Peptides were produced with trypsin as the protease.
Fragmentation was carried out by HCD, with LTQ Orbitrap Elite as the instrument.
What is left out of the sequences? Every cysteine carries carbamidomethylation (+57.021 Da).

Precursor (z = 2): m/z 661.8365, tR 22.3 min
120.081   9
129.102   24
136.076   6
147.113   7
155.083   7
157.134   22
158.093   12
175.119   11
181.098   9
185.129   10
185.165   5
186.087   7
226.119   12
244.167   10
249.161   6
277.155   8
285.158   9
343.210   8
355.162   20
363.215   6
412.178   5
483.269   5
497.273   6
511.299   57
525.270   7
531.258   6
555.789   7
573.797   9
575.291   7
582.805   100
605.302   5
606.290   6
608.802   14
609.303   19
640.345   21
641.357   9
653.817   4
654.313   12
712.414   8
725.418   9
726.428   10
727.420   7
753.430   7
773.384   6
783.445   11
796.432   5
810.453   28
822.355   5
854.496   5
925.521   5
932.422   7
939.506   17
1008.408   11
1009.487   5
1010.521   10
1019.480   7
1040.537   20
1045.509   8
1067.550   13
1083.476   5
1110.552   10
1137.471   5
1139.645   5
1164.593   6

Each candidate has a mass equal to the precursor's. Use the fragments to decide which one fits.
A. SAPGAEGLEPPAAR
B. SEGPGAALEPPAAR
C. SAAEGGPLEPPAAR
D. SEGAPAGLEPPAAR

SAPGAEGLEPPAAR (A). Per candidate, the matched b and y ions number 10 for A, 4 for B, 6 for C and 5 for D.

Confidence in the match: 0.99
Fragment matches: {"155.08": "internal PG", "158.09": "y1-NH3", "175.12": "y1", "226.12": "internal APG", "355.16": "internal PGAE", "511.30": "y5", "525.27": "y11-H2O++", "573.80": "y12-H2O++", "582.81": "y12++", "640.35": "y6", "753.43": "y7", "810.45": "y8", "939.51": "y9", "1010.52": "y10", "1067.55": "y11", "1164.59": "y12"}